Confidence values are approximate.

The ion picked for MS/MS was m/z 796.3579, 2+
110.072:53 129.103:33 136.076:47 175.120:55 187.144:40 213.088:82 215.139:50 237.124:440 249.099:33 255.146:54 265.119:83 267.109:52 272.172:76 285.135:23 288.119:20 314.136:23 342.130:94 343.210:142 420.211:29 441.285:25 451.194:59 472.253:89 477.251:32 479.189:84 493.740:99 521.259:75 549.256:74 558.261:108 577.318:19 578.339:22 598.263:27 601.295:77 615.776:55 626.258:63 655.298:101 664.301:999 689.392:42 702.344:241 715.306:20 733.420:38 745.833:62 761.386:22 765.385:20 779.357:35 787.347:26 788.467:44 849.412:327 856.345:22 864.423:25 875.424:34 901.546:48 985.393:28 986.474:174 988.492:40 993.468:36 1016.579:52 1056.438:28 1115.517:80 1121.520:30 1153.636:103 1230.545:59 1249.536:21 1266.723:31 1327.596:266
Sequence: TYPDEHFTEEAPR
ID confidence: 0.99
Molecular formula: C70H98N18O25
Theoretical neutral mass: 1590.6951 Da
Explained intensity: 78%
Bond coverage: 12 of 12
Annotated peaks: 110.072 [Imm-H], 136.076 [Imm-Y], 175.120 [y1], 213.088 [internal-PD], 237.124 [a2], 249.099 [internal-EH-H2O], 255.146 [y2-NH3], 265.119 [b2], 267.109 [internal-EH], 272.172 [y2], 285.135 [internal-HF], 342.130 [internal-PDE], 343.210 [y3], 472.253 [y4], 479.189 [internal-PDEH], 493.740 [y8++], 549.256 [y9-H2O++], 558.261 [y9++], 601.295 [y5], 615.776 [y10++], 626.258 [internal-PDEHF], 655.298 [y11-H2O++], 664.301 [y11++], 702.344 [y6], 745.833 [y12++], 787.347 [prec-H2O++], 849.412 [y7], 986.474 [y8], 1115.517 [y9], 1230.545 [y10], 1327.596 [y11]

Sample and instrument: The sample was obtained from Homo sapiens. Fragmentation mode: HCD.